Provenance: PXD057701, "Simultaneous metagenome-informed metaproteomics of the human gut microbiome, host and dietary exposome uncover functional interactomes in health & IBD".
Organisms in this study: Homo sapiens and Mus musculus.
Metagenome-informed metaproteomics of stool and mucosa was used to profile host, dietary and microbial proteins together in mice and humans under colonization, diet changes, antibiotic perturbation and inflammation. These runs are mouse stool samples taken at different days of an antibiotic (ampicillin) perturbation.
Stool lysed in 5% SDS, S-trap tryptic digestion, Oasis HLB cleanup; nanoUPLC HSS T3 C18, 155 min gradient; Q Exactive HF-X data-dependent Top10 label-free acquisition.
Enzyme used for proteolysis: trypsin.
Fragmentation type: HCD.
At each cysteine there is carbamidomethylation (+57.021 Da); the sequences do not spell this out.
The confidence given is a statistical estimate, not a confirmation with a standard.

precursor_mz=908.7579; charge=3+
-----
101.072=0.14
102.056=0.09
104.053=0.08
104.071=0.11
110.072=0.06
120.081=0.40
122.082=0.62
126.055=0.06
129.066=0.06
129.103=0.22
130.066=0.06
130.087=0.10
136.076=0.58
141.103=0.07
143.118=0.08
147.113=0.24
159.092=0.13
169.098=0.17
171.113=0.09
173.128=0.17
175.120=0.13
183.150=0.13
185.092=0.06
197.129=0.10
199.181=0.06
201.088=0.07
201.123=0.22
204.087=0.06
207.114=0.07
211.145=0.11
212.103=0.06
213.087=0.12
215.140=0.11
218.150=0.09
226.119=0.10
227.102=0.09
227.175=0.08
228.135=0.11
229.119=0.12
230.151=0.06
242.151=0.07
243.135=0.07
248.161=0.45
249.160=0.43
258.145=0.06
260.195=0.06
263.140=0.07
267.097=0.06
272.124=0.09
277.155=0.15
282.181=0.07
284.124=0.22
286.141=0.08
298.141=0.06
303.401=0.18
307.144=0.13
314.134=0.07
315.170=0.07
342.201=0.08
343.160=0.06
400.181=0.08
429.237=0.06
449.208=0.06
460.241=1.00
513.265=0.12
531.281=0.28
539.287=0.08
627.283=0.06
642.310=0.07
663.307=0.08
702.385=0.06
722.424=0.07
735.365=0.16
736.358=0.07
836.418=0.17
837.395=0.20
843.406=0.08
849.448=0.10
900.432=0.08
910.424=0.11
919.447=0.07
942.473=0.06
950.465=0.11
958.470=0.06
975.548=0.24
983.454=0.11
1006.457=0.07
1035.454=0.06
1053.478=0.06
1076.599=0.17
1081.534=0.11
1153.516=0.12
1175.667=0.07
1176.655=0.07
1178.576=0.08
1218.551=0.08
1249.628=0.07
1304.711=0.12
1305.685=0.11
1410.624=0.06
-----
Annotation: 147.113 is y1 +K | 248.161 is y2 +T | 460.241 is y4 +PD | 531.281 is y5 +A | 735.365 is y7 +GF | 836.418 is y8 +T | 983.454 is y9 +M[+15.9949] | 277.155 is b2 +YL | 449.208 is b4 +GD | 663.307 is b6 +VD | 129.103 is y1-H2O | 130.087 is y1-NH3 | 230.151 is y2-H2O | 513.265 is y5-H2O | 1153.516 is y11-CH4SO | 1035.454 is b10-H2O | 249.160 is a2 | 272.124 is GDV internal | 284.124 is APD internal | 286.141 is LGD internal | 314.134 is PDT internal | 342.201 is ILD internal | 429.237 is SILD internal | 104.053 is imm. M | 120.081 is imm. F | 136.076 is imm. Y
ID: YLGDVDATMSILDISM[+15.9949]M[+15.9949]TGFAPDTK (confidence 80%) or YLGDVDATM[+15.9949]SILDISMM[+15.9949]TGFAPDTK (confidence 10%)
Same sequence; the site is what is uncertain.
Organism: Mus musculus